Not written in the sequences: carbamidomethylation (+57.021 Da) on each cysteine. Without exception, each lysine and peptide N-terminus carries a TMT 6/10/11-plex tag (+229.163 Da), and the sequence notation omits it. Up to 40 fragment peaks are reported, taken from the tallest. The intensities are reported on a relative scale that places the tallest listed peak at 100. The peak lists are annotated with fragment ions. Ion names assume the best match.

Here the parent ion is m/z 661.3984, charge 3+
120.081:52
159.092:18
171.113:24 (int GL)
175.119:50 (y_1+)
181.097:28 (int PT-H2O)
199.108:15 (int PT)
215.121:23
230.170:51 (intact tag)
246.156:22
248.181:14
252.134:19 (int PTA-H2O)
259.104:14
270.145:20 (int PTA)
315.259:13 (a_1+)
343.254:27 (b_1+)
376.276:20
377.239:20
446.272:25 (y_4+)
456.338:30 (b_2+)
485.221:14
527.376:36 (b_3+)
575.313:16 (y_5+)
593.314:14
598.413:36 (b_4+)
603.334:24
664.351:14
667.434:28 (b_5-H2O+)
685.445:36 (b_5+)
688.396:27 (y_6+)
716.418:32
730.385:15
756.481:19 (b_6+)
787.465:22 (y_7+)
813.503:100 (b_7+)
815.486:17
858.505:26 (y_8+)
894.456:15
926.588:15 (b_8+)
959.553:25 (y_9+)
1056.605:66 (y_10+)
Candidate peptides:
  ILAASAGLPTAVLESALR (confidence 0.99)
Mods: only the fixed ones; Calculated monoisotopic mass: 1981.1775 Da; Mass error: -2.1 ppm; Stretches of unproven order: S15-L17

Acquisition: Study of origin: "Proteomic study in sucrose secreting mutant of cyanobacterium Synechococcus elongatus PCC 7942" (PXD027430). The sample was sourced from Synechococcus elongatus PCC 7942 = FACHB-805. Conditions of this sample: strain: PCC 7942. The enzyme used for digestion was trypsin. Instrument: Q Exactive HF.